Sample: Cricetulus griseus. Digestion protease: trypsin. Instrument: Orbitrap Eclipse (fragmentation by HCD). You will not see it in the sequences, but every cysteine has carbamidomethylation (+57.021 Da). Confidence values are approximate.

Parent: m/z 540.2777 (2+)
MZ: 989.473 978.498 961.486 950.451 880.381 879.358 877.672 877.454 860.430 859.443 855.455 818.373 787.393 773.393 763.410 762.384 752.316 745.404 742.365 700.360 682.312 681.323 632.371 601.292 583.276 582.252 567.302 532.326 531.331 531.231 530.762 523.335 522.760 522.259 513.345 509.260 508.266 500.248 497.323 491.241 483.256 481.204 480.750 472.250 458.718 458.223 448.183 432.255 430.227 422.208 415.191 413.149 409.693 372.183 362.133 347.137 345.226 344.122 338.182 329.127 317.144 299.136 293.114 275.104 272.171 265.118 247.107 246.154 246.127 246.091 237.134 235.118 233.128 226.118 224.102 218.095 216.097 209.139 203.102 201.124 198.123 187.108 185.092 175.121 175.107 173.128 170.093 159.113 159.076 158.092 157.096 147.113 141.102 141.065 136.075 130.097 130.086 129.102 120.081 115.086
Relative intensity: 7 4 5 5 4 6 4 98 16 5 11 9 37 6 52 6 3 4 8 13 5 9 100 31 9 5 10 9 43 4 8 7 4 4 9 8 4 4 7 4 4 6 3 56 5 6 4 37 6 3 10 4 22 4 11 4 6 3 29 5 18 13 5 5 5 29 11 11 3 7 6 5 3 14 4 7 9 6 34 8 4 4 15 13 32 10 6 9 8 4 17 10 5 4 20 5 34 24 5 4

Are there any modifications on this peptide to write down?
Nope.

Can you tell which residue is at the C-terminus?
Arginine, R.

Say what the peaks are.
y3+ +AVR = 345.226, y4+ +S = 432.255, y6+ +TV = 632.371, y7+ +M = 763.410, y8+ +N = 877.454, y9+ +T = 978.498, b2+ +TT = 203.102, b3+ +N = 317.144, b4+ +M = 448.183, y1-NH3+ = 158.092, y7-H2O+ = 745.404, y8-H2O+ = 859.443, y8-NH3+ = 860.430, y8-H2O++ = 430.227, y9-H2O++ = 480.750, b2-H2O+ = 185.092, b3-H2O+ = 299.136, a2+ = 175.107, int(SA-H2O) = 141.065, int(SA) = 159.076, int(VS-CO) = 159.113, int(TV-CO) = 173.128, int(VS) = 187.108, int(TV) = 201.124, int(TN) = 216.097, int(NM-CO) = 218.095, int(NM) = 246.091, int(TNM-H2O) = 329.127, int(TNM) = 347.137

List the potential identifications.
TTNMTVSAVR, near certain, 99%
Apparently also in the isolation window: EYSVEPEAR/2 at m/z 540.25, with y2+ = 246.154, b2+ = 293.114, y4+ = 472.250, y5+ = 601.292, y6+ = 700.360, y7+ = 787.393, y8+ = 950.451